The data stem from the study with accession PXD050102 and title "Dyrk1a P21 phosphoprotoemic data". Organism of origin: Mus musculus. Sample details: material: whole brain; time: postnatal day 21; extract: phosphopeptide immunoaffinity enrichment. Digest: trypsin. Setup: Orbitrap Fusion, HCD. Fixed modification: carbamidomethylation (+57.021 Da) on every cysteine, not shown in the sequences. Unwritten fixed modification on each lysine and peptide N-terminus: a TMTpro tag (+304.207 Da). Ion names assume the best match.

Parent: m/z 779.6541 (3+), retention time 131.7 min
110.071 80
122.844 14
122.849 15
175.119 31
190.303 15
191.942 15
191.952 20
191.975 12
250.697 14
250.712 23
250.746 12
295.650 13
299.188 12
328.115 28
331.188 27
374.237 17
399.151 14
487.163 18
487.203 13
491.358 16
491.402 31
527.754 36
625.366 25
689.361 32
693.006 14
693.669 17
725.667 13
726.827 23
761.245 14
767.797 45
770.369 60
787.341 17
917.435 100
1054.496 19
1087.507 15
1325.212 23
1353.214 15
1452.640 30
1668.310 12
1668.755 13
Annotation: y1 = 175.119; y6 = 770.369; y7 = 917.435; y8 = 1054.496; y8 2+ = 527.754; y12 = 1452.640; y12 2+ = 726.827; b4-H3PO4 = 787.341; int(PDD) = 328.115; int(PDDA) = 399.151; imm(H) = 110.071
Rank 1: S[Phospho]M[Oxidation]S[Phospho]VPDDAHFSMMVFR - fairly confident
Modifications: phosphorylation on S1, oxidation on M2 and phosphorylation on S3 | Calculated monoisotopic mass: 2335.9403 Da | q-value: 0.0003 | Source protein: SH3 and multiple ankyrin repeat domains protein 1 (Shank1, D3YZU1) | Species: Mus musculus | Precursor neutral mass: 2335.940 Da | Residues whose order the peaks leave open: S1-V4, P5-A8, S11-F15